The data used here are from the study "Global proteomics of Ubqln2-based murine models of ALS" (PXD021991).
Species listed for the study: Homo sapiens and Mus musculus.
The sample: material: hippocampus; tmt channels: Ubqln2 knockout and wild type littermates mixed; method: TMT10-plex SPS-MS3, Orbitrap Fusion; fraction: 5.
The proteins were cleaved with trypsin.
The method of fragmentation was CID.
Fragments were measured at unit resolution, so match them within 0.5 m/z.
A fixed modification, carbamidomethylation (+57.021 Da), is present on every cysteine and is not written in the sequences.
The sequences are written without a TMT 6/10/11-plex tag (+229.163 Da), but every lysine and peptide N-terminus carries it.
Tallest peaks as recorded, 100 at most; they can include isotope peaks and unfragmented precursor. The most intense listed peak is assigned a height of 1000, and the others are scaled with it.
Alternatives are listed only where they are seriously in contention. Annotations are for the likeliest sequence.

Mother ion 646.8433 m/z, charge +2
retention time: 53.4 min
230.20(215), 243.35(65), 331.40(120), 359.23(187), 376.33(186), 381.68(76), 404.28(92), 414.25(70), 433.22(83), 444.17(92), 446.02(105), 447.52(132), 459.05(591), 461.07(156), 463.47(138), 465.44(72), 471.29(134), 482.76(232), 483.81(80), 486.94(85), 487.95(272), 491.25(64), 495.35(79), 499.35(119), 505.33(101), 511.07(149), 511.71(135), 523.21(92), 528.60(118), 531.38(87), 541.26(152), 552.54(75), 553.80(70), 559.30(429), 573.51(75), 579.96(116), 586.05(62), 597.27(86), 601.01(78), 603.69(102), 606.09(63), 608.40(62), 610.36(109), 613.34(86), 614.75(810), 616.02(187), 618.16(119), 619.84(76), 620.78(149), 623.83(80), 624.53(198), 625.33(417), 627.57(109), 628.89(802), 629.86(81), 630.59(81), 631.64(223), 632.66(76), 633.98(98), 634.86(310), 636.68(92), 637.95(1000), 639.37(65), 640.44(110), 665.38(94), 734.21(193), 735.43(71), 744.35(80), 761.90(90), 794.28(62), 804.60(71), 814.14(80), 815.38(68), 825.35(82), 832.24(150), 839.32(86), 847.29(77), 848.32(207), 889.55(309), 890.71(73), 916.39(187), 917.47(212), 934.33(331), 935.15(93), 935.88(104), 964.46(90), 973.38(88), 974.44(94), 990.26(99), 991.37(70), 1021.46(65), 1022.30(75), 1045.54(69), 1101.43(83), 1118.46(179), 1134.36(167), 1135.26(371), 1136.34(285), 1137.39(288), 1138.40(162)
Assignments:
parent-H2O++	637.95
b3	559.30
y8	934.33
b6	889.55
y6	734.21
b1	359.23
b8	1118.46
y4	461.07
b3-H2O	541.26
b5	832.24
b2	446.02
b7	990.26
y8 M+1	935.15
y4-NH3	444.17
y3	404.28
a3	531.38
b8-NH3	1101.43
y7	847.29
b6 M+1	890.71
b7 M+1	991.37
Top hit: ESLSWGTQR - confident
PTMs: only the fixed ones
Error: -0.2 ppm
Explained intensity: 25%
Cleavages seen: 7 of 8
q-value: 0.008
Source protein: Voltage-dependent N-type calcium channel subunit alpha-1B (Cacna1b, O55017)
Residues: 1926-1934
Neutral mass: 1291.672 Da